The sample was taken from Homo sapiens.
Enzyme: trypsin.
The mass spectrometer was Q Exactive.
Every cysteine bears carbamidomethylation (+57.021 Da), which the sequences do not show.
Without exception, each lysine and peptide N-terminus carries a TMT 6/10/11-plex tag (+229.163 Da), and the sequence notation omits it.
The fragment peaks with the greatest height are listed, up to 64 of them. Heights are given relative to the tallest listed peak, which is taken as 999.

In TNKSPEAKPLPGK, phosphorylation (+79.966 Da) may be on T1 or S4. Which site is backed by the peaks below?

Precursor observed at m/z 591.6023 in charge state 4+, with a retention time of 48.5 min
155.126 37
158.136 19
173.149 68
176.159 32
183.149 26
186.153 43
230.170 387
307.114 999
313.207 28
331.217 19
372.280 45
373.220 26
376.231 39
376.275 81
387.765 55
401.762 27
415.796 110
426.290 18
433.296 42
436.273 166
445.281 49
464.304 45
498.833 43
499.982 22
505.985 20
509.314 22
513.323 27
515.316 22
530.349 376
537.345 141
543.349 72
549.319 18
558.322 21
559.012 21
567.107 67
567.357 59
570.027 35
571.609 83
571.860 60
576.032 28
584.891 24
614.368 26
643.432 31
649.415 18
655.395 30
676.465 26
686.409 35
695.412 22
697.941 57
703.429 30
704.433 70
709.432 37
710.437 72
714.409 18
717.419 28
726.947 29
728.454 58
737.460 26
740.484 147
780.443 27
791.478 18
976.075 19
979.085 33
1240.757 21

A fit to b1 at 331.217 and b3^2+ at 401.762 is obtained with S4 and not with T1. With the modification at S4, the peptide reads TNKS[+79.9663]PEAKPLPGK.

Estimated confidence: confident
Ions assigned:
ion	m/z
cleaved tag	230.17
y3	530.35
b4-H3PO4^2+	436.27
y5	740.48
y1	376.28
precursor-H3PO4^4+	567.11
precursor-H3PO4^4+ isotope	567.36
y9^2+	697.94
y2	433.30
y4	643.43
int. PEAK	655.40
b3^2+	401.76
y3-NH3	513.32
y7^2+	584.89
b1	331.22
y8^2+	649.42
b6-H3PO4^2+	549.32